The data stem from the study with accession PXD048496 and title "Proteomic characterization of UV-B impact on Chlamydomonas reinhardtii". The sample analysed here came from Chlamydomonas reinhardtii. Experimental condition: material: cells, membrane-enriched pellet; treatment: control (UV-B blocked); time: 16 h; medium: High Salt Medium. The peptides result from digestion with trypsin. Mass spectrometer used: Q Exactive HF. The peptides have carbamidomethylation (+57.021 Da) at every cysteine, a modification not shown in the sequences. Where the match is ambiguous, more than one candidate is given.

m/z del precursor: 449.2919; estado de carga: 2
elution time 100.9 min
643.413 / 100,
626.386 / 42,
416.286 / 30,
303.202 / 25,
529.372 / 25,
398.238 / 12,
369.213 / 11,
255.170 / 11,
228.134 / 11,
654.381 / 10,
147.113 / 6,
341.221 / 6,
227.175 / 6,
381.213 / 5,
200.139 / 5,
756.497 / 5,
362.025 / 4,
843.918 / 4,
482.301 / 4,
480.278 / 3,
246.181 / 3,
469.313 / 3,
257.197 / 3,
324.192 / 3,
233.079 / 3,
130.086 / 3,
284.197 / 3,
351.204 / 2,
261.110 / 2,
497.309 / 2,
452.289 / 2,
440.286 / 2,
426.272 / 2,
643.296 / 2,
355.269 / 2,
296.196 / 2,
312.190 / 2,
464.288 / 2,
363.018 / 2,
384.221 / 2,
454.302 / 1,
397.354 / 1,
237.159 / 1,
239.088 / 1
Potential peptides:
* (+27.99)-LINLLGVK - fair
Identified fragments: 130.09 y1-NH3; 147.11 y1; 200.14 int IN-CO; 227.18 a2; 228.13 int IN; 237.16 b2-H2O; 246.18 y2; 255.17 b2; 284.20 int LLG; 303.20 y3; 341.22 a3; 351.20 b3-H2O; 369.21 b3; 398.24 int NLLG; 416.29 y4; 440.29 p-H2O(2+); 454.30 a4; 464.29 b4-H2O; 482.30 b4; 529.37 y5; 626.39 y6-NH3; 643.41 y6; 756.50 y7